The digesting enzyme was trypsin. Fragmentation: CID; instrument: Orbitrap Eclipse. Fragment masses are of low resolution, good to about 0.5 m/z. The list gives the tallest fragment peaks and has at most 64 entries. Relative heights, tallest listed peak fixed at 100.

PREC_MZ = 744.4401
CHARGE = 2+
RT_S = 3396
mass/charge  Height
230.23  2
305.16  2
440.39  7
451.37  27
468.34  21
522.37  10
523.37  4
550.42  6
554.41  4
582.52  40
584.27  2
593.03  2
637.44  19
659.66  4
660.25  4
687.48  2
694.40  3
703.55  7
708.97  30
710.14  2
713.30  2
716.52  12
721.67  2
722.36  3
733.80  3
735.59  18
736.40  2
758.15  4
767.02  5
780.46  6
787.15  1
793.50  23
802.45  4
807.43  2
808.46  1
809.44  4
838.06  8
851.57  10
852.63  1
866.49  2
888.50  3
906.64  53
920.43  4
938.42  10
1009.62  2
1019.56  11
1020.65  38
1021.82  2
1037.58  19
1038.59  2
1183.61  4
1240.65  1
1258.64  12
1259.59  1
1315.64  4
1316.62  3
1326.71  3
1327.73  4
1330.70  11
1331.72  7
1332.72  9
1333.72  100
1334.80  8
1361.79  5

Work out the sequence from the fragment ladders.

The precursor sits at m/z 744.4401 with charge 2+, so the neutral mass is 1486.866 Da.

y series from the C-terminal end, starting value H2O + H+ (19.018):
y1 451.37: +432.35 = K(+304.21)
y2 550.42: +99.05 = V
y3 637.44: +87.02 = S
y5 809.44: +172.00 = a gap, perhaps A + T, or D + G
y6 906.64: +97.20 = P
y7 1020.65: +114.01 = N
Mass difference, last y ion to MH+: 467.22 = Y with the terminal +304.21

The b series goes from the N-terminus, and its starting value is a proton (1.007):
b1 468.34: +467.33 = Y with the terminal +304.21
b2 582.52: +114.18 = N
b4 780.46: +197.94 = a gap, perhaps P + T, or V + V
b5 851.57: +71.11 = A
b6 938.42: +86.85 = S
b7 1037.58: +99.16 = V
Last b ion to whole peptide (MH+, less water): 432.28 = K(+304.21)

Between the cleavages of b 780.46 and y 809.44, by the precursor mass: 101.02 = T

Peptide match [+304.2071]-YNPTASVK[+304.2071]; calc. mass 1486.864 Da.

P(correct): 0.99
Ions assigned: y1 = 451.37 | y2 = 550.42 | y3 = 637.44 | y5 = 809.44 | y6 = 906.64 | y7 = 1020.65 | b1 = 468.34 | b2 = 582.52 | b4 = 780.46 | b5 = 851.57 | b6 = 938.42 | b7 = 1037.58 | y6-H2O = 888.50 | b7-H2O = 1019.56 | a1 = 440.39 | a2 = 554.41 | precursor-H2O²⁺ = 735.59 | b5 M+1 = 852.63 | y7 M+1 = 1021.82 | b7 M+1 = 1038.59